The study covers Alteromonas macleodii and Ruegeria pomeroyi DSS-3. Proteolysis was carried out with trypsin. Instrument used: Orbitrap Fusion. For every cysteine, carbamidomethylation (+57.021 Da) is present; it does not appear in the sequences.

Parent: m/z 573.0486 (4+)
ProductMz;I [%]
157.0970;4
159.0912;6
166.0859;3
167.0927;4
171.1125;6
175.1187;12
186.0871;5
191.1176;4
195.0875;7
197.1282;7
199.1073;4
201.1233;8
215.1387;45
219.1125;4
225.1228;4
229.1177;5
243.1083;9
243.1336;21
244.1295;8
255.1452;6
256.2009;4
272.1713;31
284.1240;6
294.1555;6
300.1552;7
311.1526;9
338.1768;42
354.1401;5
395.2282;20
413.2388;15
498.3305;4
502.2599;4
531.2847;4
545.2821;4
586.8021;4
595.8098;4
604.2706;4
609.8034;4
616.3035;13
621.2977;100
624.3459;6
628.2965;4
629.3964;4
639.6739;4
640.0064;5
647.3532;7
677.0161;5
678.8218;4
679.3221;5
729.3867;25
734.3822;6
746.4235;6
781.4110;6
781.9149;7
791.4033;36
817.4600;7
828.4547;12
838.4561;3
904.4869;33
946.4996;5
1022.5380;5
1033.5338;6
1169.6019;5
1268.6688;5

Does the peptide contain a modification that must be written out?
No modification to report.

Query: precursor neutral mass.
Multiplying (m/z − 1.00728) by 4 gives a neutral mass of 2288.165 Da.

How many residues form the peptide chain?
Residues: 22.

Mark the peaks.
y1 175.12, y2 272.17, y4 502.26, y5 616.30, y6 729.39, y7 828.45, y9 1022.54, y10 1169.60, y11 1268.67, y14 2+ 781.41, y18 3+ 639.67, b3 244.13, y2-NH3 255.15, int(GGQ) 243.11, int(GHV) 294.16, y18 3+ M+1 640.01, y14 2+ M+1 781.91

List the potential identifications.
SGVEGGQIGHVVFGHVINTEPR
Estimated confidence: confident, 99%
Looks chimeric with: EILGIPADYR (2+, m/z 573.81): b2 243.13, b4 413.24, y5 621.30, y6 734.38, y7 791.40, y8 904.49